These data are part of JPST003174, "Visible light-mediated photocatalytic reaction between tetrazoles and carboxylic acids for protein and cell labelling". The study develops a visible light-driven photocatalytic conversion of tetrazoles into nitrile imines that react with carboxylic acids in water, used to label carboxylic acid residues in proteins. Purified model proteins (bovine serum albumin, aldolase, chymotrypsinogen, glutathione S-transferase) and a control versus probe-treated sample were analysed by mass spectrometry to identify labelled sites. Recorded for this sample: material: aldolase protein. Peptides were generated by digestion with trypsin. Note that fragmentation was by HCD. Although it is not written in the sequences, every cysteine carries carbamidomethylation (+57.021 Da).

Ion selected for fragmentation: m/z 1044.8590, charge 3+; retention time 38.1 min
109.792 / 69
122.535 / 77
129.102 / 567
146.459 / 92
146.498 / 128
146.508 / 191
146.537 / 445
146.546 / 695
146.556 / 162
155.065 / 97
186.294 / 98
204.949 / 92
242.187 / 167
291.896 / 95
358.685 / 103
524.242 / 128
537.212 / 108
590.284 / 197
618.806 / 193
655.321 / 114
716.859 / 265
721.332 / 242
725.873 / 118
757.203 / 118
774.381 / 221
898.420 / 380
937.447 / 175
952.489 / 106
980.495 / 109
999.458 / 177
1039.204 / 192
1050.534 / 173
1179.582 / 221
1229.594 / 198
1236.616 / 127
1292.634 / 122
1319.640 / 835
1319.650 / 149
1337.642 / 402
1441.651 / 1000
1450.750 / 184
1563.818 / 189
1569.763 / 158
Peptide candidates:
1. ALSDHHIYLEGTLLKPN[+0.9840]MVTPGHACTQK, strong, 90%
PTMs: deamidation on N17
Chemical formula: C137H218N38O42S2
Calculated monoisotopic mass: 3131.5532 Da
Bonds covered: 13 of 27
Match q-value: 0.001
Order not fixed by the main ion series: A1-H5, H6-I7, P16-N17, M18-V19, P21-K28
Fragment matches: 129.102: y1-H2O; 242.187: int LK; 524.242: b5; 590.284: b10²⁺; 618.806: b11²⁺; 716.859: b13-H2O²⁺; 721.332: y13²⁺; 725.873: b13²⁺; 774.381: b7; 898.420: y8; 937.447: b8; 952.489: b17²⁺; 999.458: y9; 1050.534: b9; 1179.582: b10; 1229.594: y11; 1236.616: b11; 1319.640: b12-H2O; 1337.642: b12; 1441.651: y13; 1450.750: b13; 1563.818: b14; 1569.763: y14